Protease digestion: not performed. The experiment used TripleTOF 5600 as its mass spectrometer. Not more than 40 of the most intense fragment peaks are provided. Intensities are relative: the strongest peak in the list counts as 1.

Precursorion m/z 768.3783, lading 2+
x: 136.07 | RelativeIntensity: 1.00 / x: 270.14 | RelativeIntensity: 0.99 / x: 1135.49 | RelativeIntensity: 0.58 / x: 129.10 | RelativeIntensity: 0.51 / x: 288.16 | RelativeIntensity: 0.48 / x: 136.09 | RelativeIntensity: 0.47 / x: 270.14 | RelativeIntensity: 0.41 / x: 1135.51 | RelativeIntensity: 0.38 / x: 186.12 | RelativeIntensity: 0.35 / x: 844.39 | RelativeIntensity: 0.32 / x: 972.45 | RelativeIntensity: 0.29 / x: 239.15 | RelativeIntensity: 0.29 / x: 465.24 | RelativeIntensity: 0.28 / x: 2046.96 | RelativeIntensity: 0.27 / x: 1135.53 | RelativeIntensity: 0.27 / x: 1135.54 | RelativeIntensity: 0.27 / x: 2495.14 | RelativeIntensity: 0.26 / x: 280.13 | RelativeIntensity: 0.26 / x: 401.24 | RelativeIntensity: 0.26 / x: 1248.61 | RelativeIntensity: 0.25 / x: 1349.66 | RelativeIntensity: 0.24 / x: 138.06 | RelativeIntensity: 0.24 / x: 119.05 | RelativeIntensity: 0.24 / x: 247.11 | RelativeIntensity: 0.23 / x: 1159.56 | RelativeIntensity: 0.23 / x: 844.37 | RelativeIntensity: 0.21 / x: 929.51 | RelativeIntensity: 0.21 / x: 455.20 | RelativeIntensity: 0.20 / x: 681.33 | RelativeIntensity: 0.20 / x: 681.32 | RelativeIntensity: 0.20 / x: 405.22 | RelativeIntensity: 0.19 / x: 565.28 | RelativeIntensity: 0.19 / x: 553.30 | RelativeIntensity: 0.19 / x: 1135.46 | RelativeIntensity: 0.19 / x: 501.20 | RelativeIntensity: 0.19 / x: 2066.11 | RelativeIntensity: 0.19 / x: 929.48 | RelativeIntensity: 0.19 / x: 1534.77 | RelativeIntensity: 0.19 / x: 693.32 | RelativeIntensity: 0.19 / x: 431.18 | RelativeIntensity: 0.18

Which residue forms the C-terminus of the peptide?
Asparagine, i.e. N.

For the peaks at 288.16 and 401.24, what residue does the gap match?
Observed difference: 113.08. Matching residue: leucine or isoleucine (L/I). Residue mass: 113.08.

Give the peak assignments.
280.13,y2
681.32,y6
844.39,y7
972.45,y8
1135.51,y9
1248.61,y10
288.16,b3
401.24,b4
270.14,b3-H2O
455.20,internal YQY
136.07,immonium Y

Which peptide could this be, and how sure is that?
TSVLYQYTDGKFN
Match probability: 0.99

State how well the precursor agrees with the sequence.
The calculated m/z comes out at 768.3725, for an error of +7.6 ppm.